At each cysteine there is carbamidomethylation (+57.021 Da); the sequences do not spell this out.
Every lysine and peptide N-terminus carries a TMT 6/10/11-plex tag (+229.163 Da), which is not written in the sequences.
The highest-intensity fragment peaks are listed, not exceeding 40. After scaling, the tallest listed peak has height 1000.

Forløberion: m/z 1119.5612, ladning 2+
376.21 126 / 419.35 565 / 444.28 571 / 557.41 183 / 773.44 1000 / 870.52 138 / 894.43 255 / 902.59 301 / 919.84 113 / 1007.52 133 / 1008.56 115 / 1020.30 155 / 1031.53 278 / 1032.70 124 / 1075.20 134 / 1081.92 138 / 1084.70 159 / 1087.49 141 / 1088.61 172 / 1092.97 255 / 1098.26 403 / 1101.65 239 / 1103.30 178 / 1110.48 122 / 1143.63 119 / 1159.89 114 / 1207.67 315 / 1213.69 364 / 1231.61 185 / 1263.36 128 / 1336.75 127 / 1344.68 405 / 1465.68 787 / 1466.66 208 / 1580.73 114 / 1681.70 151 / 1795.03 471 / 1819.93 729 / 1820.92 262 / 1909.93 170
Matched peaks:
ion	m/z
y3 +FPR	419.35
y7	894.43
y8 +L	1007.52
y10 +SL	1207.67
y11 +E	1336.75
y12 +E	1465.68
y13 +D	1580.73
y14 +T	1681.70
y15 +L	1795.03
y16 +D	1909.93
b2 +VD	444.28
b3 +L	557.41
b5 +TD	773.44
b6 +E	902.59
b7 +E	1031.53
b9 +SL	1231.61
b10 +L	1344.68
b14	1819.93
b9-H2O	1213.69
precursor-H2O^2	1110.48
b7 M+1	1032.70
y12 M+1	1466.66
b14 M+1	1820.92
Candidates:
#1 VDLTDEESLLSSWDFPR (prob. 99%)
Modified residues: only the fixed ones | Molecular formula: C97[13C]4H153N22[15N]O34 | Calculated monoisotopic mass: 2237.1055 Da | Bonds covered: 10 of 16 | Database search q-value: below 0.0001 | Organism: Homo sapiens | Precursor neutral mass: 2237.108 Da

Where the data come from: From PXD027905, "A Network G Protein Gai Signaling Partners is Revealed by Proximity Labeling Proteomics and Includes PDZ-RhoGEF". Sample origin: Homo sapiens. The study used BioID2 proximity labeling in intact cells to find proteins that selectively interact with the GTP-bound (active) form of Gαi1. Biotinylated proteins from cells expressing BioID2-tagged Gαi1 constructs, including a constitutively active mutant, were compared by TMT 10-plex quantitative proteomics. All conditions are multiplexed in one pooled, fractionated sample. Enzyme: trypsin. Spectra from Orbitrap Fusion, fragmentation method CID. Fragments were measured at unit resolution, so match them within 0.5 m/z.